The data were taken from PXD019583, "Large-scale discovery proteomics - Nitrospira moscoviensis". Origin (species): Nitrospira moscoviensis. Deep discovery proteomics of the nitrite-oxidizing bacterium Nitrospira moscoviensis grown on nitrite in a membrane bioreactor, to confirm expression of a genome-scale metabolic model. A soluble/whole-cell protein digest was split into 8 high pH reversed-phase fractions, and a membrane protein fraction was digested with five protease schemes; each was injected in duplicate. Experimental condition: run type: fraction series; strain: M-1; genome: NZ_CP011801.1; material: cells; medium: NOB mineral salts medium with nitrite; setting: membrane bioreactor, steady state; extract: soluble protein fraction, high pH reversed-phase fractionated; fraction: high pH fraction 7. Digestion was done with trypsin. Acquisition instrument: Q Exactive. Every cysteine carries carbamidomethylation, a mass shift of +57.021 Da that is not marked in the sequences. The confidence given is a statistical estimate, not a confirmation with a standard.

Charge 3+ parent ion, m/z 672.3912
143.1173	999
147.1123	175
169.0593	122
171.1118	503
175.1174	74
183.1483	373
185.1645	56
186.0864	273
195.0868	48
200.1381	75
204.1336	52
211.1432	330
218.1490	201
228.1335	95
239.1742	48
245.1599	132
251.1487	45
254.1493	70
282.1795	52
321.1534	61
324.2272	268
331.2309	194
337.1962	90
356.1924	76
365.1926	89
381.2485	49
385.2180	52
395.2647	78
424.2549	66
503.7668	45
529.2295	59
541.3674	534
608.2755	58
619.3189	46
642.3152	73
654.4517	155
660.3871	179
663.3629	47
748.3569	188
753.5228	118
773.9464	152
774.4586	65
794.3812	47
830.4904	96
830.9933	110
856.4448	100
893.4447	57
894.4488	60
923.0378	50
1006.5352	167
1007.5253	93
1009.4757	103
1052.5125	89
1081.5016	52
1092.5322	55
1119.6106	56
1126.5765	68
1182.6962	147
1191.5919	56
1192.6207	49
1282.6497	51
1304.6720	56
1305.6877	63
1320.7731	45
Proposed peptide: GLGQIGGIHGDASVVLPLLAK [secure]
Precursor mass error: -2.8 ppm
Explained intensity: 66%
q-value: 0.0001
Neutral mass: 2014.152 Da
Peak assignments:
  143.1173 a(2)
  147.1123 y(1)
  171.1118 b(2)
  183.1483 internal LP-CO
  186.0864 internal GQ
  195.0868 internal HG
  200.1381 a(3)
  211.1432 internal LP
  218.1490 y(2)
  228.1335 b(3)
  251.1487 internal IH
  324.2272 internal LPL
  331.2309 y(3)
  356.1924 b(4)
  365.1926 internal GGIH
  395.2647 internal PLLA
  541.3674 y(5)
  654.4517 y(6)
  660.3871 y(13)^2+
  753.5228 y(7)
  773.9464 y(16)^2+
  830.4904 y(17)^2+
  830.9933 y(17)^2+ M+1
  923.0378 y(19)^2+
  1182.6962 y(12)